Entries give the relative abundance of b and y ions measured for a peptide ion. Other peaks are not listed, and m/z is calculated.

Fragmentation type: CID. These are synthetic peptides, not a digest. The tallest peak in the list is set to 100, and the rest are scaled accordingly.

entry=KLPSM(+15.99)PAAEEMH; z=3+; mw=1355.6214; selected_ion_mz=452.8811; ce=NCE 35
m/z | relative abundance % | annotation
---: | ---: | ---:
144.062 | 1 | y2++
156.077 | 19 | y1+
170.123 | 1 | b3++
242.186 | 5 | b2+
273.105 | 1 | y4++
287.117 | 19 | y2+
287.157 | 19 | b5++
308.623 | 7 | y5++
335.683 | 18 | b6++
339.239 | 10 | b3+
344.142 | 2 | y6++
371.202 | 91 | b7++
392.668 | 100 | y7++
406.720 | 27 | b8++
416.160 | 8 | y3+
426.271 | 17 | b4+
466.186 | 3 | y8++
471.242 | 8 | b9++
535.763 | 4 | b10++
545.202 | 36 | y4+
558.228 | 30 | y10++
573.307 | 44 | b5+
601.283 | 18 | b11++
614.770 | 20 | y11++
616.240 | 92 | y5+
670.359 | 2 | b6+
687.277 | 4 | y6+
741.396 | 4 | b7+
784.329 | 47 | y7+
941.476 | 1 | b9+
1070.519 | 1 | b10+
1115.450 | 1 | y10+
$$$$

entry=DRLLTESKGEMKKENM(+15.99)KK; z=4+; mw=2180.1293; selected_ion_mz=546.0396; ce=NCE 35
m/z | relative abundance % | annotation
---: | ---: | ---:
179.434 | 1 | y4+++
249.655 | 1 | b4++
268.647 | 1 | y4++
272.135 | 3 | b2+
275.208 | 1 | y2+
300.179 | 1 | b5++
307.844 | 1 | y7+++
315.178 | 1 | b8+++
333.168 | 1 | y5++
334.186 | 1 | b9+++
351.525 | 2 | y8+++
377.200 | 1 | b10+++
385.219 | 3 | b3+
394.539 | 1 | y9+++
397.215 | 9 | y6++
408.217 | 4 | b7++
413.546 | 4 | y10+++
420.880 | 2 | b11+++
456.244 | 6 | y11+++
461.263 | 4 | y7++
472.264 | 3 | b8++
485.255 | 71 | y12+++
498.303 | 14 | b4+
500.775 | 6 | b9++
506.277 | 14 | b13+++
526.783 | 22 | y8++
528.269 | 17 | y13+++
536.286 | 16 | y4+
549.291 | 1 | b14+++
561.952 | 3 | y14+++
565.296 | 7 | b10++
591.305 | 4 | y9++
599.351 | 9 | b5+
599.646 | 9 | y15+++
619.815 | 48 | y10++
630.816 | 5 | b11++
636.317 | 11 | b16+++
637.341 | 6 | y16+++
665.329 | 13 | y5+
679.015 | 100 | b17+++
683.863 | 7 | y11++
689.375 | 3 | y17+++
694.864 | 21 | b12++
727.379 | 10 | y12++
728.394 | 54 | b6+
758.911 | 1 | b13++
791.900 | 1 | y13++
793.424 | 5 | y6+
815.426 | 13 | b7+
823.433 | 1 | b14++
842.424 | 2 | y14++
921.519 | 1 | y7+
943.521 | 3 | b8+
953.972 | 2 | b16++
955.508 | 1 | y16++
1052.559 | 1 | y8+
1129.585 | 1 | b10+
1260.625 | 1 | b11+
$$$$

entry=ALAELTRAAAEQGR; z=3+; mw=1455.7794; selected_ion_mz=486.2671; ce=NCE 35
m/z | relative abundance % | annotation
---: | ---: | ---:
175.119 | 1 | y1+
180.603 | 1 | y3++
185.128 | 11 | b2+
232.140 | 2 | y2+
245.124 | 1 | y4++
256.166 | 3 | b3+
280.643 | 3 | y5++
316.162 | 2 | y6++
351.680 | 1 | y7++
360.199 | 7 | y3+
378.224 | 8 | b7++
385.208 | 5 | b4+
413.743 | 9 | b8++
429.731 | 5 | y8++
449.261 | 22 | b9++
480.254 | 9 | y9++
489.242 | 1 | y4+
498.292 | 3 | b5+
536.797 | 16 | y10++
549.301 | 4 | b11++
560.279 | 23 | y5+
599.340 | 2 | b6+
601.318 | 20 | y11++
613.330 | 3 | b12++
631.316 | 5 | y6+
636.836 | 100 | y12++
693.378 | 1 | y13++
702.353 | 5 | y7+
755.441 | 1 | b7+
826.478 | 4 | b8+
897.515 | 3 | b9+
968.552 | 1 | b10+
1097.595 | 1 | b11+
$$$$

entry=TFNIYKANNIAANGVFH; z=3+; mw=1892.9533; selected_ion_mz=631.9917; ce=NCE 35
m/z | relative abundance % | annotation
---: | ---: | ---:
230.121 | 1 | y4++
249.123 | 8 | b2+
287.143 | 1 | y5++
303.145 | 3 | y2+
358.180 | 2 | y7++
363.166 | 5 | b3+
384.208 | 1 | b6++
402.214 | 1 | y3+
414.722 | 1 | y8++
419.727 | 1 | b7++
459.235 | 5 | y4+
476.250 | 10 | b4+
528.765 | 1 | y10++
533.769 | 19 | b9++
564.283 | 1 | y11++
573.278 | 17 | y5+
590.311 | 30 | b10++
625.830 | 1 | b11++
639.314 | 4 | b5+
644.315 | 23 | y6+
661.349 | 6 | b12++
709.862 | 41 | y13++
715.352 | 88 | y7+
718.370 | 6 | b13++
746.881 | 2 | b14++
766.404 | 14 | y14++
767.409 | 5 | b6+
796.415 | 1 | b15++
823.426 | 100 | y15++
828.436 | 4 | y8+
838.446 | 2 | b7+
869.949 | 3 | b16++
896.960 | 1 | y16++
942.479 | 1 | y9+
952.489 | 2 | b8+
1056.522 | 1 | y10+
1066.532 | 10 | b9+
1127.559 | 1 | y11+
1179.616 | 2 | b10+
1250.653 | 1 | b11+
1255.654 | 1 | y12+
1321.690 | 1 | b12+
1492.754 | 1 | b14+
$$$$

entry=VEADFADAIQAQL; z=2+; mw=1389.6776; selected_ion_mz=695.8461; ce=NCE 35
m/z | relative abundance % | annotation
---: | ---: | ---:
229.118 | 2 | b2+
260.160 | 6 | y2+
300.155 | 3 | b3+
331.198 | 8 | y3+
415.182 | 4 | b4+
459.256 | 53 | y4+
562.251 | 11 | b5+
572.340 | 22 | y5+
633.288 | 25 | b6+
643.377 | 18 | y6+
748.315 | 25 | b7+
758.404 | 17 | y7+
819.352 | 30 | b8+
829.441 | 13 | y8+
932.436 | 100 | b9+
976.510 | 5 | y9+
1060.495 | 30 | b10+
1091.537 | 4 | y10+
1131.532 | 12 | b11+
1162.574 | 1 | y11+
1259.590 | 3 | b12+
1291.616 | 1 | y12+
$$$$

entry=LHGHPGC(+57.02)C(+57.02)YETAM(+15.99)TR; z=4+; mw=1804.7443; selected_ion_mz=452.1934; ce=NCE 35
m/z | relative abundance % | annotation
---: | ---: | ---:
175.119 | 2 | y1+
181.433 | 1 | b5+++
200.440 | 1 | b6+++
212.105 | 4 | y3++
223.119 | 5 | b4++
247.623 | 4 | y4++
251.150 | 14 | b2+
271.645 | 1 | b5++
276.167 | 18 | y2+
298.147 | 25 | y5++
300.156 | 5 | b6++
307.127 | 1 | b8+++
308.172 | 2 | b3+
361.481 | 17 | b9+++
362.668 | 3 | y6++
380.171 | 4 | b7++
404.496 | 100 | b10+++
423.202 | 67 | y3+
438.178 | 56 | b11+++
445.231 | 66 | b4+
460.187 | 27 | b8++
461.857 | 7 | b12+++
494.239 | 26 | y4+
500.201 | 1 | y12+++
510.869 | 5 | b13+++
519.208 | 2 | y13+++
541.718 | 52 | b9++
544.552 | 4 | b14+++
564.894 | 4 | y14+++
595.287 | 62 | y5+
599.305 | 2 | b6+
604.231 | 4 | y9++
606.240 | 57 | b10++
656.763 | 16 | b11++
681.268 | 1 | y11++
692.282 | 4 | b12++
724.329 | 7 | y6+
749.797 | 1 | y12++
759.336 | 1 | b7+
765.800 | 1 | b13++
778.308 | 1 | y13++
816.324 | 1 | b14++
919.366 | 1 | b8+
1082.429 | 1 | b9+
$$$$

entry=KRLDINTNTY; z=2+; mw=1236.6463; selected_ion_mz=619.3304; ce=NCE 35
m/z | relative abundance % | annotation
---: | ---: | ---:
182.081 | 9 | y1+
283.129 | 100 | y2+
285.203 | 1 | b2+
370.724 | 1 | b6++
397.172 | 1 | y3+
398.287 | 1 | b3+
421.248 | 5 | b7++
498.219 | 7 | y4+
513.314 | 9 | b4+
528.793 | 6 | b9++
555.283 | 2 | y9++
612.262 | 1 | y5+
626.398 | 2 | b5+
725.346 | 2 | y6+
740.441 | 8 | b6+
840.373 | 2 | y7+
841.489 | 7 | b7+
953.457 | 1 | y8+
955.532 | 6 | b8+
1056.580 | 2 | b9+
1109.559 | 1 | y9+
$$$$

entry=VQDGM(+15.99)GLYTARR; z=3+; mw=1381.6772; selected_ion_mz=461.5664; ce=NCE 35
m/z | relative abundance % | annotation
---: | ---: | ---:
166.114 | 1 | y2++
175.119 | 1 | y1+
228.134 | 12 | b2+
252.156 | 1 | y4++
331.220 | 1 | y2+
333.688 | 1 | y5++
343.161 | 2 | b3+
390.230 | 1 | y6++
400.183 | 1 | b4+
402.257 | 1 | y3+
418.741 | 2 | y7++
492.258 | 1 | y8++
503.305 | 1 | y4+
520.769 | 12 | y9++
578.282 | 100 | y10++
604.240 | 1 | b6+
604.790 | 1 | b11++
642.312 | 28 | y11++
666.368 | 1 | y5+
717.324 | 1 | b7+
779.452 | 1 | y6+
836.474 | 1 | y7+
880.387 | 1 | b8+
981.435 | 1 | b9+
983.509 | 1 | y8+
1052.472 | 1 | b10+
$$$$

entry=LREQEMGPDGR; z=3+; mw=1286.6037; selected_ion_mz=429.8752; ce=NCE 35
m/z | relative abundance % | annotation
---: | ---: | ---:
175.119 | 1 | y1+
200.121 | 1 | b3++
222.614 | 30 | y4++
232.140 | 10 | y2+
251.124 | 31 | y5++
264.150 | 2 | b4++
270.192 | 4 | b2+
316.645 | 21 | y6++
328.672 | 16 | b5++
347.167 | 15 | y3+
381.166 | 5 | y7++
394.192 | 52 | b6++
399.235 | 5 | b3+
422.703 | 36 | b7++
444.220 | 71 | y4+
445.195 | 17 | y8++
471.229 | 1 | b8++
501.242 | 100 | y5+
527.294 | 5 | b4+
528.743 | 4 | b9++
557.253 | 1 | b10++
587.767 | 2 | y10++
632.282 | 14 | y6+
656.336 | 24 | b5+
761.325 | 1 | y7+
787.377 | 13 | b6+
844.398 | 8 | b7+
889.383 | 1 | y8+
$$$$

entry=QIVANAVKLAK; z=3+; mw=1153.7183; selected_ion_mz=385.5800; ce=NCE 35
m/z | relative abundance % | annotation
---: | ---: | ---:
147.113 | 5 | y1+
166.121 | 1 | y3++
218.150 | 2 | y2+
230.168 | 2 | y4++
242.150 | 3 | b2+
279.702 | 5 | y5++
315.221 | 13 | y6++
331.234 | 11 | y3+
341.218 | 3 | b3+
372.242 | 17 | y7++
407.761 | 92 | y8++
412.255 | 2 | b4+
412.753 | 2 | b8++
457.295 | 100 | y9++
459.329 | 19 | y4+
469.295 | 1 | b9++
504.814 | 18 | b10++
513.837 | 2 | y10++
526.298 | 1 | b5+
558.397 | 9 | y5+
597.336 | 1 | b6+
629.434 | 4 | y6+
696.404 | 1 | b7+
743.477 | 1 | y7+
814.515 | 1 | y8+
824.499 | 1 | b8+
937.583 | 1 | b9+
$$$$

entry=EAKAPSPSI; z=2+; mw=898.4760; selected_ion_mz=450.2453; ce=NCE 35
m/z | relative abundance % | annotation
---: | ---: | ---:
132.102 | 7 | y1+
201.087 | 2 | b2+
219.134 | 8 | y2+
249.140 | 1 | b5++
292.656 | 1 | b6++
316.187 | 100 | y3+
329.182 | 1 | b3+
341.182 | 1 | b7++
350.205 | 2 | y7++
384.698 | 5 | b8++
385.724 | 2 | y8++
400.219 | 1 | b4+
403.219 | 8 | y4+
497.272 | 1 | b5+
500.271 | 27 | y5+
571.309 | 6 | y6+
584.304 | 5 | b6+
681.357 | 1 | b7+
699.404 | 6 | y7+
768.389 | 3 | b8+
770.441 | 1 | y8+
$$$$

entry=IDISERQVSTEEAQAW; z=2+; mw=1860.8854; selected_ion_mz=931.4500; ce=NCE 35
m/z | relative abundance % | annotation
---: | ---: | ---:
276.134 | 2 | y2+
342.202 | 1 | b3+
404.193 | 3 | y3+
429.234 | 1 | b4+
471.256 | 1 | b8++
475.230 | 3 | y4+
558.277 | 1 | b5+
565.296 | 1 | b10++
604.273 | 4 | y5+
694.339 | 6 | b12++
714.378 | 4 | b6+
717.336 | 12 | y12++
729.857 | 10 | b13++
733.315 | 5 | y6+
760.852 | 1 | y13++
793.886 | 41 | b14++
817.394 | 2 | y14++
829.405 | 100 | b15++
834.363 | 5 | y7+
842.437 | 8 | b7+
874.908 | 1 | y15++
921.395 | 2 | y8+
941.505 | 43 | b8+
1020.463 | 2 | y9+
1028.537 | 14 | b9+
1129.585 | 15 | b10+
1148.522 | 1 | y10+
1258.627 | 17 | b11+
1304.623 | 2 | y11+
1387.670 | 13 | b12+
1433.666 | 1 | y12+
1458.707 | 16 | b13+
1520.698 | 1 | y13+
1586.766 | 7 | b14+
1633.782 | 1 | y14+
1657.803 | 1 | b15+
$$$$